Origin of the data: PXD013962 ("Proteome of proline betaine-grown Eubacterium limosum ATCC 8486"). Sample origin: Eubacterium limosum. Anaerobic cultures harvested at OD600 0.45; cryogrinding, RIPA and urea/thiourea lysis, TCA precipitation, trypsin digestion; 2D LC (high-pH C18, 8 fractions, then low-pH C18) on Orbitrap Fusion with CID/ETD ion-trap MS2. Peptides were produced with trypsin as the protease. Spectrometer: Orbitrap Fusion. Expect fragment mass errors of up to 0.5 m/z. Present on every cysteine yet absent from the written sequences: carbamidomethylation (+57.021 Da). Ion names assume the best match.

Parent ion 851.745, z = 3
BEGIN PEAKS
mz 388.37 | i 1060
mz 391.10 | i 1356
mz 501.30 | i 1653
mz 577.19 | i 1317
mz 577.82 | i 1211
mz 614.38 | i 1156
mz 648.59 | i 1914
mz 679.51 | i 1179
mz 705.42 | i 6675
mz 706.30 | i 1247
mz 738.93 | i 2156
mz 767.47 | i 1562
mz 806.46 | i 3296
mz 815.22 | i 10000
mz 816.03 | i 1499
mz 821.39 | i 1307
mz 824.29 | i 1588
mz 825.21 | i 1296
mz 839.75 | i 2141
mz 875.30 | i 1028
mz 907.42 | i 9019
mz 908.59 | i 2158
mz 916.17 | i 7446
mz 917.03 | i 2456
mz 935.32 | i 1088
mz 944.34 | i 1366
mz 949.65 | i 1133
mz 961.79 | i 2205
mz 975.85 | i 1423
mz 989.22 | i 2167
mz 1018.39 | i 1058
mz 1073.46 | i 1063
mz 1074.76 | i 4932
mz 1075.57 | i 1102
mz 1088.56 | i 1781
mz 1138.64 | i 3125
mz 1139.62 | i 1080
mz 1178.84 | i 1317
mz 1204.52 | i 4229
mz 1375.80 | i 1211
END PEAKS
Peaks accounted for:
ion	m/z
b3	388.37
y3	391.10
b4	501.30
y5	577.19
b5	614.38
y6	648.59
b12-H2O++	679.51
y7	705.42
y7 isotope	706.30
b14++	767.47
y8	806.46
b15-H2O++	815.22
b15++	824.29
y9	907.42
y9 isotope	908.59
b17-H2O++	916.17
b19++	989.22
y21-H2O++	1074.76
b9	1088.56
b22++	1138.64
y12	1178.84
b23++	1204.52
b12	1375.80
Putative peptide: NCILIDDMIDTAGTITTGADALMK [very strong]
Molecular formula: C106H181N27O39S3
Cleavages seen: 14 of 23
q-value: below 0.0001